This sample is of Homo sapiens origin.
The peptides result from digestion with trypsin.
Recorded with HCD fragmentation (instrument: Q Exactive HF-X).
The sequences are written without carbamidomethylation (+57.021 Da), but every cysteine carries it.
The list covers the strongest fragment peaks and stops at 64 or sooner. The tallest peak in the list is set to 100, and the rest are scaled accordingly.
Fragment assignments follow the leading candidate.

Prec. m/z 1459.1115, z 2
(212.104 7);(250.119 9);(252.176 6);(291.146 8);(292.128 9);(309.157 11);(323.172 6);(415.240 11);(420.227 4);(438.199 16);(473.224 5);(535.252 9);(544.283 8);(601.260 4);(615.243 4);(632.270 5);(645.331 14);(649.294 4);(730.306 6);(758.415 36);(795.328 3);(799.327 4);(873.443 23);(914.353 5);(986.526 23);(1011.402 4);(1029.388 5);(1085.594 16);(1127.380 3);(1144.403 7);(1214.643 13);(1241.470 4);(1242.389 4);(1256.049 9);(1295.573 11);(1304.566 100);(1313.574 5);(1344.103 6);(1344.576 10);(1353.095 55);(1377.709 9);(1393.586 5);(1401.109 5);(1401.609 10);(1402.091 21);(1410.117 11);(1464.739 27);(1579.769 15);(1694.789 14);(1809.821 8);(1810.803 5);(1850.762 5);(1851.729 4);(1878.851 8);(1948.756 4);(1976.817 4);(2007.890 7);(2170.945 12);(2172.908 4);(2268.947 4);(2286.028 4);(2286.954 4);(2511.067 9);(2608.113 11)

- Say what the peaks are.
  252.176 y2+ +AR(+6); 415.240 y3+ +Y; 544.283 y4+ +E; 645.331 y5+ +T; 758.415 y6+ +L; 873.443 y7+ +D; 986.526 y8+ +L; 1085.594 y9+ +V; 1214.643 y10+ +E; 1377.709 y11+ +Y; 1464.739 y12+ +S; 1579.769 y13+ +D; 1694.789 y14+ +D; 1809.821 y15+ +D; 1976.817 y16+ +S(ph); 1402.091 y23++; 212.104 b2+ +NP; 309.157 b3+ +P; 649.294 b6+ +PQD; 1878.851 y16-H3PO4+; 2007.890 y17-H3PO4+; 2170.945 y18-H3PO4+; 2511.067 y21-H3PO4+; 1256.049 y21-H3PO4++; 1304.566 y22-H3PO4++; 1353.095 y23-H3PO4++; 1393.586 y23-NH3++; 291.146 b3-H2O+; 292.128 b3-NH3+; 632.270 b6-NH3+; 795.328 b7-NH3+; 1410.117 precursor-H3PO4++; 323.172 internal PPQ; 420.227 internal PPPQ; 438.199 internal PPQD; 535.252 internal PPPQD; 601.260 internal PPQDY; 730.306 internal PPQDYE

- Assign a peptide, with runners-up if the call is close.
  NPPPQDYES(ph)DDDSYEVLDLTEYAR(+6) - firm, 99%

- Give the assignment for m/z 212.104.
  At m/z 212.104: b2+, corresponding to the first 2 residues (NP), charge 1+.